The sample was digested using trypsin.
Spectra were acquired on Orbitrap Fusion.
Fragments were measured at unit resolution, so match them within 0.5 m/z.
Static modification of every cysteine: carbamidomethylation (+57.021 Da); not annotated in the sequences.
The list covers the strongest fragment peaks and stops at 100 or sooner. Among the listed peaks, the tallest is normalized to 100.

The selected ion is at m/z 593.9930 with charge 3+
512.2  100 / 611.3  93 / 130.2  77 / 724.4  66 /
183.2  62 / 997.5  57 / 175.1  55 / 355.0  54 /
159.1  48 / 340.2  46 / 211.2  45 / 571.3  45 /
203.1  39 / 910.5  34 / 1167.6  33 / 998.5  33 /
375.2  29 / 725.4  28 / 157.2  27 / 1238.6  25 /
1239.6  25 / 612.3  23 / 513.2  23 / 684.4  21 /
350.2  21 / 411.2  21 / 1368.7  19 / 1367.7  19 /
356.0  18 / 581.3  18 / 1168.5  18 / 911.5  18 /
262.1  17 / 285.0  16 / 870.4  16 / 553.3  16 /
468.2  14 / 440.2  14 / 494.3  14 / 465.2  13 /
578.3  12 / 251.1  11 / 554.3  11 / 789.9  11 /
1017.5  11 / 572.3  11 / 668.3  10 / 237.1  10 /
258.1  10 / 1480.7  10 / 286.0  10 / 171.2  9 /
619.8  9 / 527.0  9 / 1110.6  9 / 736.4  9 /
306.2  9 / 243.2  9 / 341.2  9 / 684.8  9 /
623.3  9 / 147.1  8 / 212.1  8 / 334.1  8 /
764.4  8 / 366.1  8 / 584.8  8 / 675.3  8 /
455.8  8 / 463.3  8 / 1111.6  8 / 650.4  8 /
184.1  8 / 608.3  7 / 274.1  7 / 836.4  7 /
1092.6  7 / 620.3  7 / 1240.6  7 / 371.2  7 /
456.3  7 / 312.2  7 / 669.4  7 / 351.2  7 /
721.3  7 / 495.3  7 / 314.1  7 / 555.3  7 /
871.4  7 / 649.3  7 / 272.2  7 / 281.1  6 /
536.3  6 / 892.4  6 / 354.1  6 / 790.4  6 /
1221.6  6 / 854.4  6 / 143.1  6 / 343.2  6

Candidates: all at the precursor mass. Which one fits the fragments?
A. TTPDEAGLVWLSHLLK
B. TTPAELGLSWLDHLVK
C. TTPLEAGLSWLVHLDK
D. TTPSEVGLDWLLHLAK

Option C.

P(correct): 99%
Fragment matches: [(512.2, "y4"), (611.3, "y5"), (724.4, "y6"), (997.5, "y8"), (175.1, "a2"), (159.1, "Imm-W"), (203.1, "b2"), (910.5, "y7"), (1167.6, "y10"), (998.5, "y8 M+1"), (375.2, "y3"), (725.4, "y6 M+1"), (1238.6, "y11"), (612.3, "y5 M+1"), (513.2, "y4 M+1"), (684.4, "y12²⁺"), (1368.7, "y12 M+1"), (1367.7, "y12"), (1168.5, "y10 M+1"), (911.5, "y7 M+1"), (262.1, "y2"), (870.4, "b9"), (494.3, "y4-H2O or y13³⁺"), (789.9, "y14²⁺"), (1480.7, "y13"), (619.8, "y11²⁺"), (1110.6, "y9"), (306.2, "y5²⁺"), (147.1, "y1"), (675.3, "y12-H2O²⁺"), (455.8, "y7²⁺"), (1111.6, "y9 M+1"), (1092.6, "y9-H2O"), (871.4, "b9 M+1"), (272.2, "a3"), (892.4, "y7-H2O"), (1221.6, "y11-NH3")]